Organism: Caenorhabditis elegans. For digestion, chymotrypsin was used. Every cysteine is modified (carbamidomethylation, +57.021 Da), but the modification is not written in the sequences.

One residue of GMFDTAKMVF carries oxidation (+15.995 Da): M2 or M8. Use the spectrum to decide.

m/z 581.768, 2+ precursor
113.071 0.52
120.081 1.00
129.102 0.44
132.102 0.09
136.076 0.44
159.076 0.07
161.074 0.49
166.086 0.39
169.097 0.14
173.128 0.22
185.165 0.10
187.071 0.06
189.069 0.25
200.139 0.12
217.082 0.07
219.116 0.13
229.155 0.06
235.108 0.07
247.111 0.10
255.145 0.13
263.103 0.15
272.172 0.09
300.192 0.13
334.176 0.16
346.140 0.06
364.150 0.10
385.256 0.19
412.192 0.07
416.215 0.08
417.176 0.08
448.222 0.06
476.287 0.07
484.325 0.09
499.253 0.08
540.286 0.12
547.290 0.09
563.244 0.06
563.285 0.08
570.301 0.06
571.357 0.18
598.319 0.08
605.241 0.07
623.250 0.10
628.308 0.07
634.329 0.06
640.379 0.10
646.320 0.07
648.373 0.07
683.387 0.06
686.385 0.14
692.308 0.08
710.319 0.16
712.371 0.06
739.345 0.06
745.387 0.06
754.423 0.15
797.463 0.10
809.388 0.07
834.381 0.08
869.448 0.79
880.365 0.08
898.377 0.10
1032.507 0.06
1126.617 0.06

Ion(s) b2 at 189.069, y4 at 540.286 and b6 at 623.250: match for M8, no match for M2. GMFDTAKM(+15.99)VF, modified at M8.

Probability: 99%
Identified fragments: 120.081 (imm(F)), 161.074 (a2), 166.086 (y1), 189.069 (b2), 346.140 (internal-FDT-H2O), 364.150 (internal-FDT), 412.192 (y3), 416.215 (internal-DTAK), 448.222 (internal-TAKM(+15.99)), 476.287 (y4-CH4SO), 540.286 (y4), 605.241 (b6-H2O), 623.250 (b6), 648.373 (y6-CH4SO), 712.371 (y6), 809.388 (y7-H2O), 834.381 (b8-CH4SO), 880.365 (b8-H2O), 898.377 (b8)